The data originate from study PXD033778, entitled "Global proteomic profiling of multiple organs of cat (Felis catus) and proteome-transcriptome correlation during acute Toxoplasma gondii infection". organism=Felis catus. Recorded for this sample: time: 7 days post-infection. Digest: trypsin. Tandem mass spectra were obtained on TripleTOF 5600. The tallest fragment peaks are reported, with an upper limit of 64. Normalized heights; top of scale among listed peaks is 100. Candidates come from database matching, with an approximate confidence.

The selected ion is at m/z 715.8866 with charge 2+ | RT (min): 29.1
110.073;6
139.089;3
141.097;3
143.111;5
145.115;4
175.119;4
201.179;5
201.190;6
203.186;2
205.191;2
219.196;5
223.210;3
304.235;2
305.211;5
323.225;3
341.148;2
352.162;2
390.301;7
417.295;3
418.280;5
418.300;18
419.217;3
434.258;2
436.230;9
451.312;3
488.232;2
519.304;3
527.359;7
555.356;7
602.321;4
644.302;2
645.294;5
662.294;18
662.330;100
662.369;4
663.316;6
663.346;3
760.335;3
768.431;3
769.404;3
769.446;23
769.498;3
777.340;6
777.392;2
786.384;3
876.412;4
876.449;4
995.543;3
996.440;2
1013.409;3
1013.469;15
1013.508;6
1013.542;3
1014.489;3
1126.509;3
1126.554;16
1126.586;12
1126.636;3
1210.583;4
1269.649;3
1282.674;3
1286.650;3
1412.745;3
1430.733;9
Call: (+304.21)-LHVDPENFR, near certain, 99%
Calculated mass: 1429.7621 Da; Error: -2.4 ppm; Explained intensity: 54%; Cleavages seen: 6 of 8; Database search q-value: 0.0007; Neutral mass: 1429.759 Da; Residues whose order the peaks leave open: P5-E6, N7-F8
Interpreted peaks: 175.119 = y1, 436.230 = y3, 662.330 = y5, 777.340 = y6, 876.412 = y7, 1013.469 = y8, 418.300 = b1, 555.356 = b2, 769.446 = b4, 995.543 = b6, 645.294 = y5-NH3, 760.335 = y6-NH3, 996.440 = y8-NH3, 390.301 = a1, 527.359 = a2, 352.162 = int(HVD), 110.073 = immonium H, 305.211 = tag ion